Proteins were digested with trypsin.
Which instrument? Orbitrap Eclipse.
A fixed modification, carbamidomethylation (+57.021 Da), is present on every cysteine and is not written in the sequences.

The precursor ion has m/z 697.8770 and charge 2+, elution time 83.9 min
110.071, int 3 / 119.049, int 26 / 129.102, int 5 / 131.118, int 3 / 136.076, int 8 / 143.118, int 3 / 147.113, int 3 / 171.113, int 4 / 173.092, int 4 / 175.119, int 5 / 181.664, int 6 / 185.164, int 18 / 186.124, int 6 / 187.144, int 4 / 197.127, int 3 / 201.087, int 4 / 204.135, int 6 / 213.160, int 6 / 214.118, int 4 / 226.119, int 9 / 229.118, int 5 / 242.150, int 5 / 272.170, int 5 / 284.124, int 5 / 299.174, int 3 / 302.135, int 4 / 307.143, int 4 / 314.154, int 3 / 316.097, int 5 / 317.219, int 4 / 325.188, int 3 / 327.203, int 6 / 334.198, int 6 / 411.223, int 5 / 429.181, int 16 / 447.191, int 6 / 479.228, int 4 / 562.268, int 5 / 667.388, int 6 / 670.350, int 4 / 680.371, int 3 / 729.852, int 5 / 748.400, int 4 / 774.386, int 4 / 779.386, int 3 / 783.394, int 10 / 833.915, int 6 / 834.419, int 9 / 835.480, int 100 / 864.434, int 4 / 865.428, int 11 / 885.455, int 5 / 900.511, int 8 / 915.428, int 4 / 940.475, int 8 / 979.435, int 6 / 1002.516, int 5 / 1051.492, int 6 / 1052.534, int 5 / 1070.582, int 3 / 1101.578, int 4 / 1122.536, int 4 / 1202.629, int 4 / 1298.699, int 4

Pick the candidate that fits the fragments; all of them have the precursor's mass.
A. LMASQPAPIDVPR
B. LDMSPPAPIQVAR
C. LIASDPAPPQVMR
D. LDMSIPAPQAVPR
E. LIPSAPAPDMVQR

D, that is, LDMSIPAPQAVPR. Matches (b and y ions) = 2 for A, 3 for B, 1 for C, 7 for D and 1 for E.

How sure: secure, 99%
Fragment annotation:
y1: 175.119
b2: 229.118
y2: 272.170
int QAV: 299.174
y6++: 334.198
b4-H2O: 429.181
b4: 447.191
y6: 667.388
y8: 835.480
b12-H2O: 1202.629